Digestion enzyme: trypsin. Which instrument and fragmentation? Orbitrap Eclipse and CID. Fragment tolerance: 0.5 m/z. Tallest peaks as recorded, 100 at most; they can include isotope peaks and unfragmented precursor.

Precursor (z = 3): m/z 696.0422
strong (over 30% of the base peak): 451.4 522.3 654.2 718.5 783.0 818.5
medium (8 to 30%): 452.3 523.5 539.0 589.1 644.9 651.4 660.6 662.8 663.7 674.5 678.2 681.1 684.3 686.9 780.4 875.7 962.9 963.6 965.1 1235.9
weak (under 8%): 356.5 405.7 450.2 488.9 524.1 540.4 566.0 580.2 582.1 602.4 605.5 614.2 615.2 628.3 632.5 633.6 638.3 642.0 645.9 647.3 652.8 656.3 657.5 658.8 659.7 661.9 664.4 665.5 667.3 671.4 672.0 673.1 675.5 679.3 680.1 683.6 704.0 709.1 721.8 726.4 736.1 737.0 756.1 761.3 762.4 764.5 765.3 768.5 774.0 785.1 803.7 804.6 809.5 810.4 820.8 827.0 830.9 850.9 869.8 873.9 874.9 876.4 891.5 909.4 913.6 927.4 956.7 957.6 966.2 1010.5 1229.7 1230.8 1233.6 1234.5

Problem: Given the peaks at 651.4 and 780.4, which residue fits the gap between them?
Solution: That is a gap of 129.0, so it matches glutamate (E) (residue mass 129.0).

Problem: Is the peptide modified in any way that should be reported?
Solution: Yes, a TMTpro tag on the N-terminus and a TMTpro tag on K13.

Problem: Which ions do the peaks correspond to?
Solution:
* 451.4 = y1
* 452.3 = y1+i
* 522.3 = y2
* 523.5 = y2+i
* 539.0 = b7^2
* 589.1 = b8^2
* 644.9 = b9-H2O^2
* 651.4 = y3
* 654.2 = b9^2
* 718.5 = b10^2
* 762.4 = y4-H2O
* 780.4 = y4
* 783.0 = b11^2
* 818.5 = b12^2
* 909.4 = y5
* 913.6 = b6
* 1010.5 = y6

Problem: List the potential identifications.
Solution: {"[TMTpro]-HLVGVCYTEEEAK[TMTpro]": "99%"}

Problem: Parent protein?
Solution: Cytochrome c1, heme protein, mitochondrial (Cyc1, Q9D0M3), residues 134 to 146.

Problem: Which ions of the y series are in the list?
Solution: y1, y2, y3, y4, y5 and y6.

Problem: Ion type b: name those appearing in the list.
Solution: b6, b7, b8, b9, b10, b11 and b12.

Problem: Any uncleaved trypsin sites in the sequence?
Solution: It has none.